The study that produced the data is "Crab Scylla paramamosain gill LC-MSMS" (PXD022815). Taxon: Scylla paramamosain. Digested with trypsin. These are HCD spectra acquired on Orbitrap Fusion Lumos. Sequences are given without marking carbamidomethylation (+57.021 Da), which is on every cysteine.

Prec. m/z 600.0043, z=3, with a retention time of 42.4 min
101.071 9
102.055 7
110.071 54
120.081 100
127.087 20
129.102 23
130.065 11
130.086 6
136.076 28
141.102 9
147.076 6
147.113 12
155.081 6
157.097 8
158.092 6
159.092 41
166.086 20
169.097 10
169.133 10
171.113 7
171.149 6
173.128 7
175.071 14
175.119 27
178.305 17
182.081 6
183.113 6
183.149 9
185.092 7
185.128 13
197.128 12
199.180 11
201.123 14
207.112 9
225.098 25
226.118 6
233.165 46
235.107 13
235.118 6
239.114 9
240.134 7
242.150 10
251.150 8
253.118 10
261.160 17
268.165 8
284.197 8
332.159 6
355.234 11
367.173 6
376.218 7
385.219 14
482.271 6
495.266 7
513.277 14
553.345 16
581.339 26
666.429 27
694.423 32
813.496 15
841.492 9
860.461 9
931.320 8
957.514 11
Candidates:
#1 IRDPVLFPSFIHTQK (almost certain)
Chemical formula: C85H132N22O21; Calculated mass: 1796.9937 Da; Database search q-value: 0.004; Measured neutral mass: 1796.991 Da; Residues the ladder does not order: I1-D3, S9-I11, T13-Q14
Ion assignments: 147.113 is y1, 376.218 is y3, 513.277 is y4, 860.461 is y7, 957.514 is y8, 385.219 is b3, 482.271 is b4, 581.339 is b5, 694.423 is b6, 841.492 is b7, 129.102 is y1-H2O, 130.086 is y1-NH3, 495.266 is y4-H2O, 127.087 is b2-NH3²⁺, 553.345 is a5, 666.429 is a6, 813.496 is a7, 332.159 is int FPS, 367.173 is int HTQ, 101.071 is imm(Q), 110.071 is imm(H), 120.081 is imm(F)